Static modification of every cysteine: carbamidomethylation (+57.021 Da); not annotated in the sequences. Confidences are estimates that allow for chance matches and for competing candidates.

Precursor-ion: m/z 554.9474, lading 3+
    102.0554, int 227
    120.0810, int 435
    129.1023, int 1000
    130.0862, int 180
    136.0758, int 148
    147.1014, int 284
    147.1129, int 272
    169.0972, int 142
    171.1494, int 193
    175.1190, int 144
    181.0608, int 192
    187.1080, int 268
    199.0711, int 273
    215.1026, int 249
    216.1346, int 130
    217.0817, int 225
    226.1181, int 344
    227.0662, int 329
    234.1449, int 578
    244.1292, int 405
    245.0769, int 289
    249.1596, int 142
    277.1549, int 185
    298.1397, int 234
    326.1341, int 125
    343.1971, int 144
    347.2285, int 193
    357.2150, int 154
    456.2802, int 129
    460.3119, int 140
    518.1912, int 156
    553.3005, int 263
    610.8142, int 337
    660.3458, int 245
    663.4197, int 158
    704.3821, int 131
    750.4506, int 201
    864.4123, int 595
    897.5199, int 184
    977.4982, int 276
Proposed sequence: EDVVDKICEDLLSK
Match confidence: almost certain, 99%
Alternatives: none found
PTMs: only the fixed ones
Chemical formula: C70H119N17O27S
Monoisotopic mass: 1661.8182 Da
Fragment annotation: 102.0554 = a1, 129.1023 = y1-H2O, 130.0862 = y1-NH3, 147.1129 = y1, 187.1080 = DV-CO internal, 215.1026 = DV internal, 216.1346 = y2-H2O, 217.0817 = a2, 227.0662 = b2-H2O, 234.1449 = y2, 244.1292 = DK internal, 245.0769 = b2, 326.1341 = b3-H2O, 343.1971 = VDK internal, 347.2285 = y3, 357.2150 = DKI internal, 456.2802 = VDKI internal, 460.3119 = y4, 518.1912 = ICED internal, 553.3005 = y9^2+, 610.8142 = y10^2+, 660.3458 = y11^2+, 704.3821 = y6, 864.4123 = y7, 977.4982 = y8

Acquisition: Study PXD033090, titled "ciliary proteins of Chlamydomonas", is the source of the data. The biological source of the sample is Chlamydomonas reinhardtii. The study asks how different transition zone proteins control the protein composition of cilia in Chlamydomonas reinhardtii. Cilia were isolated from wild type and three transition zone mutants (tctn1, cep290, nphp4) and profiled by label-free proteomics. Sample details: strain: 21gr (CC-1690, mt+); genotype: wild type; material: cilia. The proteins underwent trypsin digestion. The instrument in this experiment was Q Exactive HF; ions were fragmented by HCD.